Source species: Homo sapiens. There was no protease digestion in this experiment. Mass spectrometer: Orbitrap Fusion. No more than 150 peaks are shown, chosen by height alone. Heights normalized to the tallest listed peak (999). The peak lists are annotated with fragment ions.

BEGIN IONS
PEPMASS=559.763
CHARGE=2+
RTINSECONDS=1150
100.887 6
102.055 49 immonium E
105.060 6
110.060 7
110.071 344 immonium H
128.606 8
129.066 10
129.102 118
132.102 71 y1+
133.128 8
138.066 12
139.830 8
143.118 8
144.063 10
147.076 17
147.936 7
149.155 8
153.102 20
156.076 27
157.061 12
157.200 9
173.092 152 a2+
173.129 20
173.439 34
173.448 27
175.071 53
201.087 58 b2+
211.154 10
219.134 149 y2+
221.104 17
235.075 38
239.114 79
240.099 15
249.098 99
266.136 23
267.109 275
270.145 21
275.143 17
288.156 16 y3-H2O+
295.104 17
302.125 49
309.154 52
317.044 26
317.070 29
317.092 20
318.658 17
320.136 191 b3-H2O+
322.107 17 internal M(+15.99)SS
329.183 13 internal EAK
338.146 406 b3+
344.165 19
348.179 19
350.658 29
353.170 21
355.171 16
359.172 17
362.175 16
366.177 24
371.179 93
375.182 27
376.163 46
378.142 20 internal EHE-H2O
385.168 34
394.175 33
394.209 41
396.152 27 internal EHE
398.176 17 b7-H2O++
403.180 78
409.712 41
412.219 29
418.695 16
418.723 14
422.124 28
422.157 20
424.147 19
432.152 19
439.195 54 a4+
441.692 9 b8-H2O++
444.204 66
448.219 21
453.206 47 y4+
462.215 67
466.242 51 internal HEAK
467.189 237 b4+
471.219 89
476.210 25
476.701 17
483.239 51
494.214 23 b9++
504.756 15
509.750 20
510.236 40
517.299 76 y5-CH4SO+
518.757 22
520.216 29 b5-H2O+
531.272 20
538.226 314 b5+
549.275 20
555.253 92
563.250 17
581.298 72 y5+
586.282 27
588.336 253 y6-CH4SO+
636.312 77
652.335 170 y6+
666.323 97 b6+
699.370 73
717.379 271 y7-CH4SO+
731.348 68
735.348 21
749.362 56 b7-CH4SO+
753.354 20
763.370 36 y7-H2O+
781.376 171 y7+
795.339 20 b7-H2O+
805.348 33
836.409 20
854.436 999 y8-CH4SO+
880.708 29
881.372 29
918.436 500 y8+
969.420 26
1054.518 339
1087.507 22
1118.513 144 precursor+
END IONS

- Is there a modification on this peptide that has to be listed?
  Yes. Mods: oxidation on M7.

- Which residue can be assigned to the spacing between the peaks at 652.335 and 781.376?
  The interval measures 129.041 and matches glutamate (E), residue mass 129.043.

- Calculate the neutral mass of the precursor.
  Evaluating 2 × (m/z − 1.00728) gives 1117.511 Da.

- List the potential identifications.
  AEHEAKM(+15.99)SSL [fairly confident]

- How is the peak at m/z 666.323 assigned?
  The signal at m/z 666.323 is annotated b6+: the first 6 residues (AEHEAK), charge 1+.

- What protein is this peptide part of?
  Uveal autoantigen with coiled-coil domains and ankyrin repeats (UACA, Q9BZF9), residues 926 to 935.

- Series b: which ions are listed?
  b2, b3, b4, b5, b6 and b9.